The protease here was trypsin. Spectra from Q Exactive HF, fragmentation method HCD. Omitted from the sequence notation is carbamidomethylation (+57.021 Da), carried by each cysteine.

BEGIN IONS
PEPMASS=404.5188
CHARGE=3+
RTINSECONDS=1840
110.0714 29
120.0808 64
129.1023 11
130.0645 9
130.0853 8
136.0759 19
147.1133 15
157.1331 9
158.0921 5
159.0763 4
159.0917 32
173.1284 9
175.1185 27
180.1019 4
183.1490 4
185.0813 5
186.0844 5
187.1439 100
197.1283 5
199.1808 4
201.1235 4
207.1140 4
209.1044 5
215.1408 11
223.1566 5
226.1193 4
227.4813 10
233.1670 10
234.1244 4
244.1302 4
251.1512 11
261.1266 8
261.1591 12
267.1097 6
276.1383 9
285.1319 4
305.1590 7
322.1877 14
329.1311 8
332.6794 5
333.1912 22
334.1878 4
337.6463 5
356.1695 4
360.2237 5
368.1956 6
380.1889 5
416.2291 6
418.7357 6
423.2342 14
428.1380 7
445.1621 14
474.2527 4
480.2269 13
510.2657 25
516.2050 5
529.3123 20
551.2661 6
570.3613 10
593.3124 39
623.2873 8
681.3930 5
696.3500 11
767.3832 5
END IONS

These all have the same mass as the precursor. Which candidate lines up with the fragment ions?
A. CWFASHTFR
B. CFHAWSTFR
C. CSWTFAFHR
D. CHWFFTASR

B, namely CFHAWSTFR. Matched b and y fragment ions: 3 for A, 8 for B, 1 for C and 2 for D.

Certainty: 99%
Peaks accounted for:
ion	m/z
y1	175.12
y2	322.19
y3	423.23
y4	510.27
y5	696.35
y6	767.38
b3	445.16
b4	516.21
y1-NH3	158.09
y2-NH3	305.16
int(FHA)	356.17
Imm-H	110.07
Imm-F	120.08
Imm-W	159.09